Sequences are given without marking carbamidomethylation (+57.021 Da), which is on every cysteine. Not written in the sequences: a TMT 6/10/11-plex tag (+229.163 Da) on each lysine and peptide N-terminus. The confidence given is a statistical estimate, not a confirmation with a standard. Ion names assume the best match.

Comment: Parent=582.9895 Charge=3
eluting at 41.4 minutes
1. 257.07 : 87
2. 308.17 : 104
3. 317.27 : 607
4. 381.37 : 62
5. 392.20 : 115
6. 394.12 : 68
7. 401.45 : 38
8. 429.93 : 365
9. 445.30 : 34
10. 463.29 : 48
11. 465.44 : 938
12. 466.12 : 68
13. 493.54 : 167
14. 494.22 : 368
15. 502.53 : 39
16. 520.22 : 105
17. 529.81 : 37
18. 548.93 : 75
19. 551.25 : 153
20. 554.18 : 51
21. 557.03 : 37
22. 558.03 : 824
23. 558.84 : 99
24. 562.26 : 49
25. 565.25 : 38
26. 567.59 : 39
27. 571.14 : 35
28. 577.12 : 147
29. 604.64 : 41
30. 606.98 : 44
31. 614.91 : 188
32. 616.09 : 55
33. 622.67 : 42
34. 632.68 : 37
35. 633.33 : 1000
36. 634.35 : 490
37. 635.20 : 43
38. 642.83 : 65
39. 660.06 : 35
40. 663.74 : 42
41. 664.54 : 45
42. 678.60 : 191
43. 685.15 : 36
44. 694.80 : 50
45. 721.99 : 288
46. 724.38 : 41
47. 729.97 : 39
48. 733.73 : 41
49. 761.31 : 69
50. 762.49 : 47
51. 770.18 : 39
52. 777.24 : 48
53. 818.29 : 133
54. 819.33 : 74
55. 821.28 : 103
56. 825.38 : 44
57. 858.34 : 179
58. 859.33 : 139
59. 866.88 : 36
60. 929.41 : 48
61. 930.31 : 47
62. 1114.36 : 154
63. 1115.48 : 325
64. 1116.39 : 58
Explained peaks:
633.33 y3 +RTK
317.27 y3++
858.34 y5 +PQ
429.93 y5++
445.30 b6++
1114.36 b8 +PQ
558.03 b8++
520.22 y7-H2O++
493.54 b7++ or y6++
577.12 parent-H2O+++
634.35 y3 13C
Peptide call: M[Oxidation]SPEAQPQRTK
Est. probability: 80%
Observed mass: 1745.947 Da

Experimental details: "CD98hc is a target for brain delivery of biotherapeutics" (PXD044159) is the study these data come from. Sample source (organism): Homo sapiens. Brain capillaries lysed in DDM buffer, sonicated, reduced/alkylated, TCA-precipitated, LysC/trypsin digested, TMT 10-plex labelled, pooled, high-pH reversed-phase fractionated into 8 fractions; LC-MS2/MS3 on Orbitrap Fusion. enzyme=trypsin. Acquisition: CID on Orbitrap Fusion. Expect fragment mass errors of up to 0.5 m/z.